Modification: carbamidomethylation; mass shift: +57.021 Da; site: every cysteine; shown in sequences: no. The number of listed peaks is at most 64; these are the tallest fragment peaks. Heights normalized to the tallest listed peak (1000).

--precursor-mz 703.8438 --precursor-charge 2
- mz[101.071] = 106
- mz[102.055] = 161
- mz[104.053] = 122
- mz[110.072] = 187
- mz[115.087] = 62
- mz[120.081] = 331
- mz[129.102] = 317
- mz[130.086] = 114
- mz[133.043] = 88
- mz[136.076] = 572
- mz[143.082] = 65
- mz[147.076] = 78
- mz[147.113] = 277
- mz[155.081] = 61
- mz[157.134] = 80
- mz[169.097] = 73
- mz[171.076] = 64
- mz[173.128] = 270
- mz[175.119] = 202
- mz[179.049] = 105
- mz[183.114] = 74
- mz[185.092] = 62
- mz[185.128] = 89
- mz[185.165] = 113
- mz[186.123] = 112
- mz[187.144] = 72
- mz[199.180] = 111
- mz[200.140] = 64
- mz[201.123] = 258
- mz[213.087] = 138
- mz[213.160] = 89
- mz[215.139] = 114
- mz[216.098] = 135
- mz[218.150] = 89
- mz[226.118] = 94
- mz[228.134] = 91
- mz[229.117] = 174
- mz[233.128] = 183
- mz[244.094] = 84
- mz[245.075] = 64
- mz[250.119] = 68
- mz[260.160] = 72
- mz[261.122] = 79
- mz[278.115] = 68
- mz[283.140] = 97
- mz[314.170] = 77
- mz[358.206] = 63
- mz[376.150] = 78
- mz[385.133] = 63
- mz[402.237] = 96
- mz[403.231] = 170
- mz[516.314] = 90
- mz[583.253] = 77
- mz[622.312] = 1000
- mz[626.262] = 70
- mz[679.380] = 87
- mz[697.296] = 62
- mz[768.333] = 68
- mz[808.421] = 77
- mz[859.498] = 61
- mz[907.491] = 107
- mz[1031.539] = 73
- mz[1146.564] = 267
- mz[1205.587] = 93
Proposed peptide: YPN(+0.98)GDTELINAAK - firm, 99%
Mods: deamidation on N3 | Chemical formula: C61H95N15O23 | Calculated mass: 1405.6725 Da | Precursor mass error: +0.4 ppm | Intensity explained: 45% | Backbone bonds with an ion: 7 of 12 | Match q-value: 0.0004 | Protein match: Ankyrin repeat protein 1 (GL50803_0017060, A8B820) | Observed mass: 1405.673 Da
Peak annotations: 622.312 [y12++] | 136.076 [imm(Y)] | 129.102 [y1-H2O] | 147.113 [y1] | 1146.564 [y11] | 201.123 [y2-NH3] | 233.128 [a2] | 403.231 [y4] | 102.055 [imm(E)] | 130.086 [y1-NH3] | 516.314 [y5] | 218.150 [y2] | 261.122 [b2] | 376.150 [b3] | 1031.539 [y10] | 200.140 [y2-H2O] | 385.133 [internal PN(+0.98)GD]

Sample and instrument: The sample analysed here came from Giardia lamblia ATCC 50803. Sample conditions: material: trophozoite cells; medium: TYI-S-33; strain: WB-C6; genotype: parental, metronidazole sensitive. The protease here was trypsin. Setup: Q Exactive Plus, HCD.